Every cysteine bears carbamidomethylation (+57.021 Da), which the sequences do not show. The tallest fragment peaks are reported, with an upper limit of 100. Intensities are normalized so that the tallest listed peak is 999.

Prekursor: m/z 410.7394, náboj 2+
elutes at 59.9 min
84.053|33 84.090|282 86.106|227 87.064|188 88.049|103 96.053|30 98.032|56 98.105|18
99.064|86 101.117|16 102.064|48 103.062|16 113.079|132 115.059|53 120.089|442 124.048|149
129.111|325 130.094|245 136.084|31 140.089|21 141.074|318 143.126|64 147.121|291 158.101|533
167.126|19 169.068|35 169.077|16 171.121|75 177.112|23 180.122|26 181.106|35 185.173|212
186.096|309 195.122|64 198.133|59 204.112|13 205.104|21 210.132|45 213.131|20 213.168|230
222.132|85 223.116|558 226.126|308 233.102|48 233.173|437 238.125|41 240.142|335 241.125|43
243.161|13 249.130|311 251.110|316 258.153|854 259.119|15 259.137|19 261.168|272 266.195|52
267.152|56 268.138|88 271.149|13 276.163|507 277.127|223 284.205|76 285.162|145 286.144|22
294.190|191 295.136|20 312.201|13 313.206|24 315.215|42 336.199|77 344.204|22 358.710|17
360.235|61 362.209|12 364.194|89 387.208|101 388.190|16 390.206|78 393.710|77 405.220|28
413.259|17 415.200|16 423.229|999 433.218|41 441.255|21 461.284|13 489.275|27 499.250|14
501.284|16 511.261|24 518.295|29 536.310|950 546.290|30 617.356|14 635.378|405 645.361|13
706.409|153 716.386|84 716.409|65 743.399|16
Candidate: NAVLFEK (95%)
Modifications: none; Molecular formula: C38H61N9O11; Monoisotopic mass: 819.4491 Da; Explained intensity: 19%; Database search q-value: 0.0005; From protein: Thioredoxin reductase (trxB, P56431); Position in protein: 27-33; Organism: Helicobacter pylori; Observed mass: 819.464 Da; Stretches of unproven order: F5-K7
Fragment ions: [(405.220, "y3-H2O"), (423.229, "y3"), (518.295, "y4-H2O"), (536.310, "y4"), (617.356, "y5-H2O"), (635.378, "y5"), (706.409, "y6")]

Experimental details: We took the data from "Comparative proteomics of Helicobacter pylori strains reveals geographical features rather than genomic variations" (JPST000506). Sample conditions: organism: Helicobacter pylori. Cleavage enzyme: trypsin.